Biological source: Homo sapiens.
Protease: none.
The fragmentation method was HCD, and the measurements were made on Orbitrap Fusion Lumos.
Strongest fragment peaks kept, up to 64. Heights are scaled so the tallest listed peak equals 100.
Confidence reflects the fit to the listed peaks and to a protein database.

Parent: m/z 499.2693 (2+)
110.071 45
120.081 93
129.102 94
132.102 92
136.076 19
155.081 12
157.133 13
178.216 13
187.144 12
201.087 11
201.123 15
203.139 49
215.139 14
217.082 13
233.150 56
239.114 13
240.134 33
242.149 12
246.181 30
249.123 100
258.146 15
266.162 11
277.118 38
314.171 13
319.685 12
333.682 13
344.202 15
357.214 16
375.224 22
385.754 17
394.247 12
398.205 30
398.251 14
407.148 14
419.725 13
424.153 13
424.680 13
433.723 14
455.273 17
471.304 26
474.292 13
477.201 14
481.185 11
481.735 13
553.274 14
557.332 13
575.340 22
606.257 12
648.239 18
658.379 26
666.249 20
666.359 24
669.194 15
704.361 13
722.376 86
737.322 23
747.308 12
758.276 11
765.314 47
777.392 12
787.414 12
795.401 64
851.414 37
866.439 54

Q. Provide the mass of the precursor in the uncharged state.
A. The calculation (m/z − 1.00728) × 2 returns 996.524 Da.

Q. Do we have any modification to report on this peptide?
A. None to report.

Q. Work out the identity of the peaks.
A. 110.071 [immonium H], 132.102 [y_1], 203.139 [y_2], 266.162 [b_2], 314.171 [y_3-H2O], 333.682 [b_6++], 398.205 [b_7++], 433.723 [b_8++], 553.274 [b_5], 666.359 [b_6], 777.392 [b_7-H2O], 795.401 [b_7], 866.439 [b_8]

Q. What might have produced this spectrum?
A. {"KHSEALEAL": "98%"}

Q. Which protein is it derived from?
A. FERM, ARHGEF and pleckstrin domain-containing protein 1 (FARP1, Q9Y4F1), residues 643 to 651.

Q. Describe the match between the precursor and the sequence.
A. The expected m/z is 499.2693, making the error 0.0 ppm.

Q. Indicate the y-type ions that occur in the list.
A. y1 and y2.

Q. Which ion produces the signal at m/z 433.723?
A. m/z 433.723 corresponds to b_8++, i.e. the first 8 residues (KHSEALEA), charge 2+.